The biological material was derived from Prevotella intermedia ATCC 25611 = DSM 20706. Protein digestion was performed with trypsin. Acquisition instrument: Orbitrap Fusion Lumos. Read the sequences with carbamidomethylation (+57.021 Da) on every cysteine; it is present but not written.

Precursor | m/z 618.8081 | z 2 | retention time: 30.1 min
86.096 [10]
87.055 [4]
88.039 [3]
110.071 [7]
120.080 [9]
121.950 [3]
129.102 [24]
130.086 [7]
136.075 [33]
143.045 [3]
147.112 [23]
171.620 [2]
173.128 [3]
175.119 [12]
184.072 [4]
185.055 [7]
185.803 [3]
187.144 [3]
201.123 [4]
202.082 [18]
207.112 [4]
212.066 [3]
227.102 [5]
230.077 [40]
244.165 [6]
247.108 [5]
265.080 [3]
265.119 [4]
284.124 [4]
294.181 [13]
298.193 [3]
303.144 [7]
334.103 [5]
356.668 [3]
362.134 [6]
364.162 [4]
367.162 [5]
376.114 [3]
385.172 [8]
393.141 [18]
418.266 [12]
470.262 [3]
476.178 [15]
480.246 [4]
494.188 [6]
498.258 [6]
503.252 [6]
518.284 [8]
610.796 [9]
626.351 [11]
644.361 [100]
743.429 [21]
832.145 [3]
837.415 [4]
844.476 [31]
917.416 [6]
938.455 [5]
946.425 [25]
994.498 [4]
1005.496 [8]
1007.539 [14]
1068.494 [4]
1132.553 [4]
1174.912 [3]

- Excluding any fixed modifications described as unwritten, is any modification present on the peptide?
  No, nothing to report.

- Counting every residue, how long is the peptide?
  A total of 11 residues.

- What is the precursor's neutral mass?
  From (m/z − 1.00728) × 2 we get 1235.602 Da.

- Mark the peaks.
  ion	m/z
y1	147.112
y4	418.266
y6	644.361
y7	743.429
y8	844.476
y9	1007.539
b2	230.077
b3	393.141
b4	494.188
y1-H2O	129.102
y1-NH3	130.086
y6-H2O	626.351
b2-H2O	212.066
b3-NH3	376.114
b4-H2O	476.178
a1	87.055
a2	202.082
internal TV-CO	173.128
internal TV	201.123
internal PE	227.102
internal YT-H2O	247.108
internal YT	265.119
internal PEG	284.124
internal PEGT	385.172
internal PEGTI	498.258
imm. L/I	86.096
imm. D	88.039
imm. Y	136.075

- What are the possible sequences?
  NDYTVPEGTIK
Confidence in the match: 0.99

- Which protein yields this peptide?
  Cell surface protein (CUC04_01265, A0A2G9IEI3), residues 372 to 382.